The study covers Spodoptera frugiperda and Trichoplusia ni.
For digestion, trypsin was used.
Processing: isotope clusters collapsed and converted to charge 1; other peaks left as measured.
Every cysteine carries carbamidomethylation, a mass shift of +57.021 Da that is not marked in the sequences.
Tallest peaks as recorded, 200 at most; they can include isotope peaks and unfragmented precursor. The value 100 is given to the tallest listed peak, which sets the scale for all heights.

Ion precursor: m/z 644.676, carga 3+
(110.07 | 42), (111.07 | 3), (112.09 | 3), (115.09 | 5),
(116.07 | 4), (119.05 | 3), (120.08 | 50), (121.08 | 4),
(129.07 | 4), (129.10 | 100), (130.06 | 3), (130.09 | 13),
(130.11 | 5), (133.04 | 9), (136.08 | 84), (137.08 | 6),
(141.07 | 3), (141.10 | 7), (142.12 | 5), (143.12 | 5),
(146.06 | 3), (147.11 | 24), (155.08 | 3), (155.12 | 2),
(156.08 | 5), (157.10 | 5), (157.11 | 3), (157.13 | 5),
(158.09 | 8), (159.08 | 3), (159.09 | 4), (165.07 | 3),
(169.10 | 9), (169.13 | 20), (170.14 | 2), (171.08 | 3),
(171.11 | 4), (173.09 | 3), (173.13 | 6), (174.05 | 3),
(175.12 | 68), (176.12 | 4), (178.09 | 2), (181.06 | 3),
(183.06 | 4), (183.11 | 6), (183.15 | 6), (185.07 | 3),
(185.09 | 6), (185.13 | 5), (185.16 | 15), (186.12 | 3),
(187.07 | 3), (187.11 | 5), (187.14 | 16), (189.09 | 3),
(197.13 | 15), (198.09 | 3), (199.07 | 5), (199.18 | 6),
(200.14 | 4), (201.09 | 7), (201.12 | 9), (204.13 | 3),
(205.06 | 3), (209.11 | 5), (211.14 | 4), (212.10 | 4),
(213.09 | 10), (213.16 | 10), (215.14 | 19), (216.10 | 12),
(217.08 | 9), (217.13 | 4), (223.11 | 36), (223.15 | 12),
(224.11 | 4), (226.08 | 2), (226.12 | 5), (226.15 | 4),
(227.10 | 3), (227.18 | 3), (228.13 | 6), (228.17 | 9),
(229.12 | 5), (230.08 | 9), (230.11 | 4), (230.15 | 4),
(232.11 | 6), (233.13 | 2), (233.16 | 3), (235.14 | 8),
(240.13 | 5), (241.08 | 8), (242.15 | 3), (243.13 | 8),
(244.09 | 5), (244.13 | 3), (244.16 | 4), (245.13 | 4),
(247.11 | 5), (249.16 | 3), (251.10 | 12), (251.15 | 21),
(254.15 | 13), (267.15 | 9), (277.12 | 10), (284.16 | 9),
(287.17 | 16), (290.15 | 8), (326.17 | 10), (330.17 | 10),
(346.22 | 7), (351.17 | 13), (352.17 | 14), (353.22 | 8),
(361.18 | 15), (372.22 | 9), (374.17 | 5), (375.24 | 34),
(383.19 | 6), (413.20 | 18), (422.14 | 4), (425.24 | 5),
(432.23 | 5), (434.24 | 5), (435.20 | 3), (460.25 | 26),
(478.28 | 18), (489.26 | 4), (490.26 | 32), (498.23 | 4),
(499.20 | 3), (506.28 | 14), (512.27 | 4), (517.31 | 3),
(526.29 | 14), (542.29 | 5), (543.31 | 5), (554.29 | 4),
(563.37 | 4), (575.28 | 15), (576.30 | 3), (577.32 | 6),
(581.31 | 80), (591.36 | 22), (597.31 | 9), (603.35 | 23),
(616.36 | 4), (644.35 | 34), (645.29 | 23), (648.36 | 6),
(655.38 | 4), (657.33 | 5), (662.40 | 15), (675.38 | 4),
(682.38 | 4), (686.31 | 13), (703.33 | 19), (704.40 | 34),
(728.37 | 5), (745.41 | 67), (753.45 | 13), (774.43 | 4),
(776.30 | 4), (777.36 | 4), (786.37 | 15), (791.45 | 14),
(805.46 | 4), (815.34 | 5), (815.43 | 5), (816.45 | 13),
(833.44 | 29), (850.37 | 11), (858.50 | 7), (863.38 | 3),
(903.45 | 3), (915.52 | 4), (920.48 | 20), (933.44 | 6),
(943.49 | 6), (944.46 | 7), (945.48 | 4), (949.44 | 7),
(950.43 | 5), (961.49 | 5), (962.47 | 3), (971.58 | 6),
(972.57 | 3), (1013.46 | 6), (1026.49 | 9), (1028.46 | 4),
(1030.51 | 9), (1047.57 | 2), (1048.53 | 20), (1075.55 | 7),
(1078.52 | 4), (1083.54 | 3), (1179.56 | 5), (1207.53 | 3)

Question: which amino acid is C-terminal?
Arginine, i.e. R.

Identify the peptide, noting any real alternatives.
1) VKPVSELMSQETLDSLR [0.99]

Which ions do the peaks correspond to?
Imm-R-NH3: 112.09
y1-H2O: 157.11
y1-NH3: 158.09
y1: 175.12
y1 isotope: 176.12
b4-NH3 2+: 204.13
b2-NH3: 211.14
b2: 228.17
y3: 375.24
y4: 490.26
y5: 603.35
y6: 704.40
b7: 753.45
y7-H2O: 815.43
y7: 833.44
y8-H2O: 943.49
y8-NH3: 944.46
y8: 961.49
y9-H2O: 1030.51
y9: 1048.53
y10: 1179.56

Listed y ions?
y1, y3, y4, y5, y6, y7, y8, y9 and y10.